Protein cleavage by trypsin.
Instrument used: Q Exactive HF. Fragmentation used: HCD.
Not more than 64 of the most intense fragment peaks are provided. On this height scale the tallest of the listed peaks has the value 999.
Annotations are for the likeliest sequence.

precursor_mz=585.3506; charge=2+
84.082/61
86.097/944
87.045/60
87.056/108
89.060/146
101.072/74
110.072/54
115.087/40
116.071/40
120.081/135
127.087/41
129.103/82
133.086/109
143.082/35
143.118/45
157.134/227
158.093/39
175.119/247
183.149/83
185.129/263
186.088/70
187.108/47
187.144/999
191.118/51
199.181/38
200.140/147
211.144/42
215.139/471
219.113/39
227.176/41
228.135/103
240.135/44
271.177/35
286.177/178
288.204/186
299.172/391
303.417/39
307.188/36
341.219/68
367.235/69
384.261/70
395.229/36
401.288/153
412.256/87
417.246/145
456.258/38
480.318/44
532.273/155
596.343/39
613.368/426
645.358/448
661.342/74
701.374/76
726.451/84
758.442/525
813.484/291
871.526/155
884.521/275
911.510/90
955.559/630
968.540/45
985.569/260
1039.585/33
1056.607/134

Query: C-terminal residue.
Arginine (R)

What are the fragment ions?
L/I immonium: 86.10
N immonium: 87.06
a2: 157.13
y1-NH3: 158.09
y1: 175.12
b2: 185.13
int(AN): 186.09
int(LL-CO): 199.18
int(NL-CO): 200.14
int(LL): 227.18
int(NL): 228.14
a3: 271.18
y2: 288.20
b3: 299.17
int(NLL): 341.22
a4: 384.26
b4-NH3: 395.23
b4: 412.26
y3: 417.25
y4: 532.27
y5: 645.36
y6: 758.44
y7: 871.53
y8-NH3: 968.54
y8: 985.57
y9-NH3: 1039.59
y9: 1056.61

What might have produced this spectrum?
  IANLLLDEIR [0.99]

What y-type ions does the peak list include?
y1, y2, y3, y4, y5, y6, y7, y8 and y9.

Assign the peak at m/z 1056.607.
The signal at m/z 1056.607 corresponds to y9, namely the last 9 residues (ANLLLDEIR), charge 1+.

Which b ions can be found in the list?
b2, b3 and b4.